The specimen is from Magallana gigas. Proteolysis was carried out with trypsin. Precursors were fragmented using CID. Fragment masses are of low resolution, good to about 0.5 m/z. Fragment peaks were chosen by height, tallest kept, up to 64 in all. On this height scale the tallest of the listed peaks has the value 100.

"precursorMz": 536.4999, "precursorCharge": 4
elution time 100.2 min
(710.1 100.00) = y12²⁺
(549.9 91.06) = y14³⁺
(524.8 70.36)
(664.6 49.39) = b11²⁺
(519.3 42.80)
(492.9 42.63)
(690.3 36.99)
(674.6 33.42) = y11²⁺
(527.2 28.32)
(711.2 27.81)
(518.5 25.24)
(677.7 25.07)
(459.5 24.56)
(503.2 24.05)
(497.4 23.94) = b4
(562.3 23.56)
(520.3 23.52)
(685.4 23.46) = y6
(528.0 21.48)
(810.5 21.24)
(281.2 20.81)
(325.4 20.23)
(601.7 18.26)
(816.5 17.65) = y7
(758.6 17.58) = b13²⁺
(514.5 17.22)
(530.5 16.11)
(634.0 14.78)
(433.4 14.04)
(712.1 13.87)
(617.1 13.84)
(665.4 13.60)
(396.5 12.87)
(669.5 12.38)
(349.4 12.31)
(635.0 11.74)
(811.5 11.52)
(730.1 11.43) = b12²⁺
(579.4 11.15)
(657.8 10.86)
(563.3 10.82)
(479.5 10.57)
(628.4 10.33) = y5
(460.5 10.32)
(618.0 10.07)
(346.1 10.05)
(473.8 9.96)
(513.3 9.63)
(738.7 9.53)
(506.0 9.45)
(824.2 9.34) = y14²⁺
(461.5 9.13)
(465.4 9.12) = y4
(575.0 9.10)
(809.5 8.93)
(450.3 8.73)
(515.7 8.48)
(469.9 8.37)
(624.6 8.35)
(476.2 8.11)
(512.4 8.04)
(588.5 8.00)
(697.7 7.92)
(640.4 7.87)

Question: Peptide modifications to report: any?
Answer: No modifications to list.

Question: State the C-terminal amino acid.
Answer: That is lysine (K).

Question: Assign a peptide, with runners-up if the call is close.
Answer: IMHDPMAMRPFMGYNFGK [98%]

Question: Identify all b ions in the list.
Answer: b4, b11, b12 and b13.

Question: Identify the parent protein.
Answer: phosphoenolpyruvate carboxykinase (GTP) (A0A8W8KGE8), residues 486 to 503; number of other genes with the same peptide: 3.

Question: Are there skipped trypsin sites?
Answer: No site was missed.

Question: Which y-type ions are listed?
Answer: y4, y5, y6, y7, y11, y12 and y14.